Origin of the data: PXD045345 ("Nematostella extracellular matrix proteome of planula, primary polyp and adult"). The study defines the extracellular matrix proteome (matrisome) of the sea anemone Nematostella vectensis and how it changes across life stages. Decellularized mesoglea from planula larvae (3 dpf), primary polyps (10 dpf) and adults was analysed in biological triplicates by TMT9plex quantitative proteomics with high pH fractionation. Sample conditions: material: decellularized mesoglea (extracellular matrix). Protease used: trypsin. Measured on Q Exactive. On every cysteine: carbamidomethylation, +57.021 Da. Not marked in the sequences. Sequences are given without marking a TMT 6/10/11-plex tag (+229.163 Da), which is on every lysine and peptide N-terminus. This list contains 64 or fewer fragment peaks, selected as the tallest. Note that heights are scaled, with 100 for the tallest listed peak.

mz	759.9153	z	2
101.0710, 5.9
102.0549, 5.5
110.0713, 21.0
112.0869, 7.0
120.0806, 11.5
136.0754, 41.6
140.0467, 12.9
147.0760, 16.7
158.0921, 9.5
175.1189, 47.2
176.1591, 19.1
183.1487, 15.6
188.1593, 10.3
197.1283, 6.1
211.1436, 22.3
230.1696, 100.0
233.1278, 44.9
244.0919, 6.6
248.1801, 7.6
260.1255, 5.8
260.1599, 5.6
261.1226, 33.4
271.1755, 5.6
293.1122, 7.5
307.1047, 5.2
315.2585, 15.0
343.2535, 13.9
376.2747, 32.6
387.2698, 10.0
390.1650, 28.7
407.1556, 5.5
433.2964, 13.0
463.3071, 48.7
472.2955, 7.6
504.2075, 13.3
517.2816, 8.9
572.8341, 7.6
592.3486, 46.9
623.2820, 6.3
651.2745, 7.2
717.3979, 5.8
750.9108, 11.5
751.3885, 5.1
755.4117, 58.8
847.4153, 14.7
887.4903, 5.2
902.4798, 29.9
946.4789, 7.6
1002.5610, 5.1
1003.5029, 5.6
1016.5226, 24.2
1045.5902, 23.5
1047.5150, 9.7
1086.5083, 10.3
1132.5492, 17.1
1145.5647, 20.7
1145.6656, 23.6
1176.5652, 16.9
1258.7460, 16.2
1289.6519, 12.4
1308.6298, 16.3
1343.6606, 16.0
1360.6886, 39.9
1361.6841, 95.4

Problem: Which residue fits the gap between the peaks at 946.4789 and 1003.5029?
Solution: A difference of 57.0240 is observed; it matches glycine (G), residue mass 57.0215.

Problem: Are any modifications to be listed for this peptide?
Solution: Nope.

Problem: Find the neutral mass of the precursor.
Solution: With 1.00728 as the proton mass, (m/z − 1.00728) × 2 = 1517.816 Da.

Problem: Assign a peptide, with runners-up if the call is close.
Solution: IECSQVGEVLR
Probability correct: 0.99
Also possible: none

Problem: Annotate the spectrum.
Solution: 101.0710 immonium Q | 102.0549 immonium E | 112.0869 immonium R-NH3 | 158.0921 y1-NH3 | 175.1189 y1 | 230.1696 cleaved tag | 271.1755 y2-NH3 | 315.2585 a1 | 343.2535 b1 | 387.2698 y3 | 472.2955 b2 | 750.9108 precursor-H2O(2+) | 751.3885 precursor-NH3(2+) | 847.4153 b5 | 887.4903 y8 | 946.4789 b6 | 1003.5029 b7 | 1047.5150 y9 | 1132.5492 b8 | 1176.5652 y10